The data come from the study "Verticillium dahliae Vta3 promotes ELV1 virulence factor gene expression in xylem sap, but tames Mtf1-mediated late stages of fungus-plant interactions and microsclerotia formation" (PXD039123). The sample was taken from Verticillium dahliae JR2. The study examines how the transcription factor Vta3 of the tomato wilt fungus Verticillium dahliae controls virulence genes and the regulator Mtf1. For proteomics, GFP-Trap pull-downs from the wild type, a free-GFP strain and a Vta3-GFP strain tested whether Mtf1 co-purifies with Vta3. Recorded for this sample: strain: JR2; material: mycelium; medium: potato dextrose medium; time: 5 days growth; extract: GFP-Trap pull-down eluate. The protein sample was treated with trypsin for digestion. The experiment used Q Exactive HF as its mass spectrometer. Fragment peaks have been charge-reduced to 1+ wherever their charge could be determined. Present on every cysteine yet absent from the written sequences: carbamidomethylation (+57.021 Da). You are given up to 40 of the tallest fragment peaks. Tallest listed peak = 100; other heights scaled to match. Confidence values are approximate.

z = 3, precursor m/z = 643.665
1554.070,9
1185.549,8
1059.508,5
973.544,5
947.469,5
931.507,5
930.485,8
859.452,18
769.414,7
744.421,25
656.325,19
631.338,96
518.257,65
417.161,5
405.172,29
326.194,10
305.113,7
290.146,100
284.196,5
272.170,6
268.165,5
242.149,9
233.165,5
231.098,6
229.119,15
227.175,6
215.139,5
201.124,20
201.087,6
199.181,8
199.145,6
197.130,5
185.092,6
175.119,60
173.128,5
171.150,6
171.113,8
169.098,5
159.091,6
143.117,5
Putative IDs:
1. IGLAEGDITEADIILDDR [very high, 99%]
Intensity explained: 85%
Assigned peaks: 175.12 is y(1) +R | 290.15 is y(2) +D | 405.17 is y(3) +D | 518.26 is y(4) +L | 631.34 is y(5) +I | 744.42 is y(6) +I | 859.45 is y(7) +D | 930.49 is y(8) +A | 171.11 is b(2) +IG | 284.20 is b(3) +L | 656.33 is b(7) | 769.41 is b(8) +I | 1185.55 is b(12) | 143.12 is a(2) | 197.13 is int IT-18 | 199.18 is int II-28 | 201.09 is int AE | 201.12 is int DI-28 | 215.14 is int IT | 227.18 is int II | 229.12 is int DI | 231.10 is int TE | 242.15 is int GLA | 417.16 is int TEAD